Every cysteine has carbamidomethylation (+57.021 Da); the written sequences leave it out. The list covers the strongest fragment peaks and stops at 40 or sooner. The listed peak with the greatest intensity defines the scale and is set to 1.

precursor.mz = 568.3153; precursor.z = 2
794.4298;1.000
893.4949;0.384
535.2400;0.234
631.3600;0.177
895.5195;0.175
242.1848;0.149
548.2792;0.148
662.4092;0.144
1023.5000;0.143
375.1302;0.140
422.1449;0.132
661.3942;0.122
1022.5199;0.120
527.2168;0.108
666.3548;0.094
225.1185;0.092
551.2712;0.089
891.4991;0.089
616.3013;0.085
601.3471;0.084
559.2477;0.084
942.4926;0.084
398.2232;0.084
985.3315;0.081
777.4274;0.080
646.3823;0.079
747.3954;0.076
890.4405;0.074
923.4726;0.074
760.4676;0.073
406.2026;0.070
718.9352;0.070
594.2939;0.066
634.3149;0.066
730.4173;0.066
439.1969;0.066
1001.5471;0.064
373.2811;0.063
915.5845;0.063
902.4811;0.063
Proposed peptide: EVLYELIEK (fairly high, 95%)
Formula: C53H86N10O17 | Calculated mass: 1134.6172 Da | Intensity explained: 27% | Protein match: Tafazzin (TAFAZZIN, Q16635) | Protein positions: 48-56 | Residues whose order the peaks leave open: E1-L3, I7-K9
Explained peaks:
631.36: y5
794.43: y6
634.31: b5
747.40: b6
616.30: b5-H2O

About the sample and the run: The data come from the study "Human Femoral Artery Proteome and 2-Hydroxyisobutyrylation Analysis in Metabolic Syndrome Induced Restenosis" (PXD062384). Organism of origin: Homo sapiens. Digested with trypsin. Measurements were performed with timsTOF Pro as the instrument. The software merged each recognised isotope cluster into one peak at charge 1.